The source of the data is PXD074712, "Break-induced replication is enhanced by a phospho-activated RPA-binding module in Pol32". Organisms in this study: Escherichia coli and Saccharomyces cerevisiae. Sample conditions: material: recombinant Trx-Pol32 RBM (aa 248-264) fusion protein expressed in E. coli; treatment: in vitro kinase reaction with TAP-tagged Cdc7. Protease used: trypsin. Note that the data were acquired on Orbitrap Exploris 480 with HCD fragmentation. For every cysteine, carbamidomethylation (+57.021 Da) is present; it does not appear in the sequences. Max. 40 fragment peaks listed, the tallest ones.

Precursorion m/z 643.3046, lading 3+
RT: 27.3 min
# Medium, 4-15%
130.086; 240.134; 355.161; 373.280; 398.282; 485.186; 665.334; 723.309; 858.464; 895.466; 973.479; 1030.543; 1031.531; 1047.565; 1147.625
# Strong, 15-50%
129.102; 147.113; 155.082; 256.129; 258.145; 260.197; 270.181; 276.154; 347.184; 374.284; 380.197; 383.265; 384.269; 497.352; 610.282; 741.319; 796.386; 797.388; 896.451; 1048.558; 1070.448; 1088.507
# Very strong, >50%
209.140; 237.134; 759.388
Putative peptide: PGTPAADMVDDVPEEEKK
Probability: 98%
Modified residues: none; Precursor mass error: +2.0 ppm; Matched intensity: 47%; Bond coverage: 9 of 17; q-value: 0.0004; From protein: tRNA-2-methylthio-N(6)-dimethylallyladenosine synthase (miaB, P0AEI3); Position in protein: 342-359; Species: Escherichia coli; Observed mass: 1926.892 Da; Order taken from the database: P1-G2, P4-D7, P13-K17
Identified fragments: 147.113 is y1, 759.388 is y6, 380.197 is y6²⁺, 858.464 is y7, 973.479 is y8, 1088.507 is y9, 155.082 is b2, 256.129 is b3, 610.282 is b7, 741.319 is b8, 1070.448 is b11, 129.102 is y1-H2O, 130.086 is y1-NH3, 258.145 is y4-H2O²⁺, 723.309 is b8-H2O, 240.134 is int PAA, 355.161 is int PAAD, 485.186 is int PEEE